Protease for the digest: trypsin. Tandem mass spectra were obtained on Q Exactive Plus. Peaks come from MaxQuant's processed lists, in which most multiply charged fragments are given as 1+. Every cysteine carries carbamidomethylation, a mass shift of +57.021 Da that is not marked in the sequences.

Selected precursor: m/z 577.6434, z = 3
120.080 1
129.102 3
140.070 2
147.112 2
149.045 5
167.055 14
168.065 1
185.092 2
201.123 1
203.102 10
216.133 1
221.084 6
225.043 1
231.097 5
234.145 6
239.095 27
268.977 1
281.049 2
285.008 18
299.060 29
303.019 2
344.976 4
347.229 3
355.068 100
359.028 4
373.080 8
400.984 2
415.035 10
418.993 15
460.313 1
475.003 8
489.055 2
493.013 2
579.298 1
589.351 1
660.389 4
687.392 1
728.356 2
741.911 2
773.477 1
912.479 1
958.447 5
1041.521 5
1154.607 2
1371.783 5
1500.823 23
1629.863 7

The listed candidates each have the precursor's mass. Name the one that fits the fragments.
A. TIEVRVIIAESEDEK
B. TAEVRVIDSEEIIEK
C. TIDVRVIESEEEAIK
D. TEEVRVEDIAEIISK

D, namely TEEVRVEDIAEIISK.

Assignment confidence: 0.99
Fragment annotation: 1500.82 y13; 203.10 a2; 1629.86 y14; 234.15 y2; 231.10 b2; 958.45 b8; 1371.78 y12; 660.39 y6; 129.10 y1-H2O; 347.23 y3; 741.91 y13-H2O 2+; 147.11 y1; 773.48 y7; 589.35 y5; 460.31 y4; 216.13 y2-H2O